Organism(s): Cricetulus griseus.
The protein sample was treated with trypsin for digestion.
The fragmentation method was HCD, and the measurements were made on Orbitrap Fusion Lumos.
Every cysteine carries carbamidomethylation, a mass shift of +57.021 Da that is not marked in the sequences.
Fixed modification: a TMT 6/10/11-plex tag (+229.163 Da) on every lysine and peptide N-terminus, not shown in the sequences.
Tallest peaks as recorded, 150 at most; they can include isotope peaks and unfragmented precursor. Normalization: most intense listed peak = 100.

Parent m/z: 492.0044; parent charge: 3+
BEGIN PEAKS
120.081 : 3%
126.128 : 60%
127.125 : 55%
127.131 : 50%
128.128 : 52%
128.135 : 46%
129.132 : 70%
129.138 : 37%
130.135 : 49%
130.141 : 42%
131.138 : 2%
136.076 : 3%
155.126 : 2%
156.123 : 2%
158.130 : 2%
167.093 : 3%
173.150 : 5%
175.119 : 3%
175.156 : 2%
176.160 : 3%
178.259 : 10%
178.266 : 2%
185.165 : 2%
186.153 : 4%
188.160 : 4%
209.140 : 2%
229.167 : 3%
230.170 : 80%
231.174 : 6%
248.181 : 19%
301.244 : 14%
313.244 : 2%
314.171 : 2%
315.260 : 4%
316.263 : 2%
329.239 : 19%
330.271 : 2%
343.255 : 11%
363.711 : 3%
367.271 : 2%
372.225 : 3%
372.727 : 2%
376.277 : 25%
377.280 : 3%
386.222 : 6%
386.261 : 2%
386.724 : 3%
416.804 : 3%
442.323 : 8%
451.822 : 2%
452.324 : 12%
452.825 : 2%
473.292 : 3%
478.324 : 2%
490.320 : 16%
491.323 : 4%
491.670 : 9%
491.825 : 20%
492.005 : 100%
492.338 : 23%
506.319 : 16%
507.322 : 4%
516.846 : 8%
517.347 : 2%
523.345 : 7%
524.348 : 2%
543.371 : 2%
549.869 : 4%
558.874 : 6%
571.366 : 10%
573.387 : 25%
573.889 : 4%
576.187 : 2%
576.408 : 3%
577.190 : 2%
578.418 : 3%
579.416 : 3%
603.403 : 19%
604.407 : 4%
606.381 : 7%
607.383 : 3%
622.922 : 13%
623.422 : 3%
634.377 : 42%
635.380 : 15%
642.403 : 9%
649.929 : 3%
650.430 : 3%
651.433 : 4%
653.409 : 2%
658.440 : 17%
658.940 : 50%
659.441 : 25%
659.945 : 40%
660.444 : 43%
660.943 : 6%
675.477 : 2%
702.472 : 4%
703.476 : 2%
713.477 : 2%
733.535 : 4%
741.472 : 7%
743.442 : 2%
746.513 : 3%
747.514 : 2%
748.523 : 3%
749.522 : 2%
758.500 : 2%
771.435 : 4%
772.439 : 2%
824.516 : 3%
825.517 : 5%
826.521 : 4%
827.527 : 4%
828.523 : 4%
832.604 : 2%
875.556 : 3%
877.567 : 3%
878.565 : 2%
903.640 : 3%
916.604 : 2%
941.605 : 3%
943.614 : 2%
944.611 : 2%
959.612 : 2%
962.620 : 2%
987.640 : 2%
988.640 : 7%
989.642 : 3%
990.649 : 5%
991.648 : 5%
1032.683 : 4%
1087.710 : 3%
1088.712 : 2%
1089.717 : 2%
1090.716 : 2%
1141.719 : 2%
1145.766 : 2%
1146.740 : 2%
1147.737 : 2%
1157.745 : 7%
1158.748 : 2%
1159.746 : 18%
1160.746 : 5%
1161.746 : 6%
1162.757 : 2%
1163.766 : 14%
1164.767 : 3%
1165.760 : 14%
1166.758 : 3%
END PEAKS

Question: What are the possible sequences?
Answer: VIEAVKK, 90%; VLEAVKK, 5%
The I/L forms fit the peaks equally well.

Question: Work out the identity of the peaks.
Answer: {"126.128": "tag reporter", "127.125": "tag reporter", "127.131": "tag reporter", "128.128": "tag reporter", "128.135": "tag reporter", "129.132": "tag reporter", "129.138": "tag reporter", "130.135": "tag reporter", "130.141": "tag reporter", "131.138": "tag reporter", "230.170": "whole tag", "231.174": "whole tag+i", "301.244": "a1", "314.171": "int(IEA)", "329.239": "b1", "367.271": "y2(2+)", "376.277": "y1", "377.280": "y1+i", "416.804": "y3(2+)", "442.323": "b2", "452.324": "y4(2+)", "452.825": "y4(2+)+i", "492.005": "precursor(3+)", "492.338": "precursor(3+)+i", "516.846": "y5(2+)", "517.347": "y5(2+)+i", "543.371": "a3", "549.869": "b6(2+)", "571.366": "b3", "573.387": "y6(2+)", "573.889": "y6(2+)+i", "642.403": "b4", "713.477": "a5", "733.535": "y2", "741.472": "b5", "832.604": "y3", "903.640": "y4", "1032.683": "y5", "1145.766": "y6"}

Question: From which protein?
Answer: Hydroxyacylglutathione hydrolase, mitochondrial (Hagh, A0A8C2QHV2), residues 85 to 91; it is shared, with other genes numbering 2.